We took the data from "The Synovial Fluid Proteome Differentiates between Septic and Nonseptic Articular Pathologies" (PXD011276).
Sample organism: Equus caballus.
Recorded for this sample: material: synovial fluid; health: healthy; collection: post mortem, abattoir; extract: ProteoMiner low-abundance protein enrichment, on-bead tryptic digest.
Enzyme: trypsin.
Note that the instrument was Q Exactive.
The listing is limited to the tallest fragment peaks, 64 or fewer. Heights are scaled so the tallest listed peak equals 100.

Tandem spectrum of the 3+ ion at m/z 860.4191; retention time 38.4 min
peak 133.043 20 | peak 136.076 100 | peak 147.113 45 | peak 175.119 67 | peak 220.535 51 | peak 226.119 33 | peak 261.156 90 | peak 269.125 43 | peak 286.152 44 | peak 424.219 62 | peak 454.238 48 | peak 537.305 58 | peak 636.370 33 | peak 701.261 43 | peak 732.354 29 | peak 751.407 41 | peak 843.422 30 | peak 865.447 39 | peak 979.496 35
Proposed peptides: {"ERPAPSLNNTC[+57.0215]ATSEDSLVLYNK": "probable"}
Modifications: carbamidomethylation on C11; Molecular formula: C108H175N31O40S; Monoisotopic mass: 2578.2333 Da; Mass error: +0.8 ppm; Bonds covered: 10 of 22; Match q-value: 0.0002; Measured neutral mass: 2578.235 Da; Order taken from the database: E1-R2, P3-A4, P5-L7, T10-L18
Matched peaks:
imm(C(cam)): 133.04
imm(Y): 136.08
y1: 147.11
y2: 261.16
b2-NH3: 269.13
b2: 286.15
y3: 424.22
b4: 454.24
y4: 537.31
y5: 636.37
b7: 751.41
b8: 865.45
b9: 979.50